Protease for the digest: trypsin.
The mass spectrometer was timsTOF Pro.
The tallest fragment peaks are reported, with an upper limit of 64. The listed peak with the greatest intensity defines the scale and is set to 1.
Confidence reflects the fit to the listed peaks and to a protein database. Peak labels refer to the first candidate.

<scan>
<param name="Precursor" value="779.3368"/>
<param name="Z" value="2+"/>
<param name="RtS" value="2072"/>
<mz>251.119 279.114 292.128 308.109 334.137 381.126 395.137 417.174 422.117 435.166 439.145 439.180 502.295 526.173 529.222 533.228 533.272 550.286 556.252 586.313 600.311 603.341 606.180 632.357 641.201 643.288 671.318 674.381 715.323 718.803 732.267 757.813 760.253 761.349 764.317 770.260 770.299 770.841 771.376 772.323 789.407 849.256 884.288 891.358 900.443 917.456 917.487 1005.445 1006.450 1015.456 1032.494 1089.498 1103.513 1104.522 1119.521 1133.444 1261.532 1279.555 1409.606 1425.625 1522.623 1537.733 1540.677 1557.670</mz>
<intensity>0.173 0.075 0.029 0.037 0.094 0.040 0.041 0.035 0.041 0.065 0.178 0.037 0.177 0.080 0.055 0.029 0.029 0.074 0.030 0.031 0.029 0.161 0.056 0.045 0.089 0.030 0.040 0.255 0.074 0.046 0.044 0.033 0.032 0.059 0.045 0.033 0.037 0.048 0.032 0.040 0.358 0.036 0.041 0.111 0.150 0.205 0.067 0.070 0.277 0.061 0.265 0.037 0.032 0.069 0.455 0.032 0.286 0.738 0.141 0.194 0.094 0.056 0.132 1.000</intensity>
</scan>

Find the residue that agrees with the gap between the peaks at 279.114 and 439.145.
With a residue mass of 160.031, cysteine (C) with carbamidomethylation matches the gap of 160.031.

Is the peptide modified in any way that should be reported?
Yes, the peptide has carbamidomethylation on C3.

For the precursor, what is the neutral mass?
Subtract 1.00728 from the m/z and multiply the result by 2: 1556.659 Da.

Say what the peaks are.
y4 = 502.295; y5 +T = 603.341; y6 +A = 674.381; y7 +D = 789.407; y8 +Q = 917.456; y9 +D = 1032.494; y10 +S = 1119.521; y11 +C(cam) = 1279.555; b2 +MF = 279.114; b3 +C(cam) = 439.145; b4 +S = 526.173; b5 +D = 641.201; b7 +QD = 884.288; y5-17 = 586.313; y8-17 = 900.443; y9-17 = 1015.456; y11-18 = 1261.532; y12-17 = 1409.606; a2 = 251.119; int. FC(cam)S = 395.137

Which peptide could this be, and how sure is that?
MFC(cam)SDQDATNQLK (almost certain, 99%)

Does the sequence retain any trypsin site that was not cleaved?
No.

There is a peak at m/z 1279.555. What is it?
That peak, m/z 1279.555, is y11: the last 11 residues (CSDQDATNQLK), charge 1+.